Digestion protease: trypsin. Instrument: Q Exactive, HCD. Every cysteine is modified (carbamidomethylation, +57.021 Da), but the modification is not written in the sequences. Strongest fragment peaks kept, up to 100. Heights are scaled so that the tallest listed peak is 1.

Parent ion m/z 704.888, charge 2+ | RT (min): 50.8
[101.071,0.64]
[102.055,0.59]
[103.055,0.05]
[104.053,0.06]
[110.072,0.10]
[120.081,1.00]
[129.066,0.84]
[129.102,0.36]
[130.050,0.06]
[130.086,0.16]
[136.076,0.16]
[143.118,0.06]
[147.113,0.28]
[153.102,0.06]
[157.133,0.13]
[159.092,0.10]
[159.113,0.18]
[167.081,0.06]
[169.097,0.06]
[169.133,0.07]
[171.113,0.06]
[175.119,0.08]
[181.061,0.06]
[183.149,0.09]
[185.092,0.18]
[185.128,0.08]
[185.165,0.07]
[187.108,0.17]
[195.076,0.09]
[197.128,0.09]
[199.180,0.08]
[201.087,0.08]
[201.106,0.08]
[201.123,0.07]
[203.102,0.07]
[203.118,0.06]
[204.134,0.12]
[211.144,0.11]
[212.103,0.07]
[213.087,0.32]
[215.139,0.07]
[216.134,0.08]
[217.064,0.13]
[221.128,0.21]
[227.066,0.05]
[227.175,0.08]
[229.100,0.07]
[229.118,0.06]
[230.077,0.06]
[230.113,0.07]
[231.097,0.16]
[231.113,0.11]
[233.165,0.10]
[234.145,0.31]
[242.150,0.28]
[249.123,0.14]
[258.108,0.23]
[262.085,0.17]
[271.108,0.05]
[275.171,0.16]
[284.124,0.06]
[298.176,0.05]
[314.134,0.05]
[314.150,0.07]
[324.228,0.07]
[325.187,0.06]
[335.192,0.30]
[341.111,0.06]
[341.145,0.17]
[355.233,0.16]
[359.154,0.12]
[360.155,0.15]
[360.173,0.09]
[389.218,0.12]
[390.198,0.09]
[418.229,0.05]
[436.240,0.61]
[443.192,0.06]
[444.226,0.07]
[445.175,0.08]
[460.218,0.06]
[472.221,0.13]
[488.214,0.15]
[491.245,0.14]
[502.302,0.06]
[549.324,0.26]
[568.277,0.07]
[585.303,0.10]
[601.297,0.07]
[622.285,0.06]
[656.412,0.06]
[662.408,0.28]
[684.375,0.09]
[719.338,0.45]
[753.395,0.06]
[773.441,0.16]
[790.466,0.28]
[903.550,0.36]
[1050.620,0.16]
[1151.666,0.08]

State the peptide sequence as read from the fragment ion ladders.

The precursor ion (m/z 704.888, charge 2+) has a neutral mass of 1407.761 Da.

Start at 19.018 (water plus a proton) and follow the y series from the C-terminus:
y1 147.113: +128.095 = K
y2 234.145: +87.032 = S
y3 335.192: +101.047 = T
y4 436.240: +101.048 = T
y5 549.324: +113.084 = L/I
y6 662.408: +113.084 = L/I
y7 790.466: +128.058 = Q
y8 903.550: +113.084 = L/I
y9 1050.620: +147.070 = F
y10 1151.666: +101.046 = T
Last y ion to whole peptide (MH+): 257.10 = a gap, perhaps A + W, or C(+57.02) + P, or E + Q

Reading from the N-terminal end, the b series starts at a proton (1.007):
b(n) 129.066: +128.059 = a gap, perhaps Q, or A + G
b(n) 258.108: +129.042 = E
b(n) 359.154: +101.046 = T

Partial sequence: (128.059 Da)ETFLQLLTTSK. Each L may be isoleucine.

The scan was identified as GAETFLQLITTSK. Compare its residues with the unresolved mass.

GA weighs 128.059, for the gap of 128.059.
The peptide's calculated mass is 1407.761 Da.

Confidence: very high
Annotation: 147.113 (y1) | 234.145 (y2) | 335.192 (y3) | 436.240 (y4) | 549.324 (y5) | 662.408 (y6) | 790.466 (y7) | 903.550 (y8) | 1050.620 (y9) | 1151.666 (y10) | 129.066 (b2) | 258.108 (b3) | 359.154 (b4) | 129.102 (y1-H2O) | 130.086 (y1-NH3) | 216.134 (y2-H2O) | 418.229 (y4-H2O) | 773.441 (y7-NH3) | 341.145 (b4-H2O) | 488.214 (b5-H2O) | 601.297 (b6-H2O) | 101.071 (a2) | 230.113 (a3) | 185.092 (TT-H2O internal) | 197.128 (IT-H2O internal) | 199.180 (LI-CO internal) | 201.087 (AE internal) | 203.102 (TT internal) | 213.087 (ET-H2O internal) | 215.139 (IT internal) | 221.128 (TF-CO internal) | 227.175 (LI internal) | 231.097 (ET internal) | 231.113 (TF-H2O internal) | 242.150 (LQ internal) | 249.123 (TF internal) | 355.233 (LQL internal) | 389.218 (FLQ internal) | 502.302 (FLQL internal) | 102.055 (immonium E) | 120.081 (immonium F)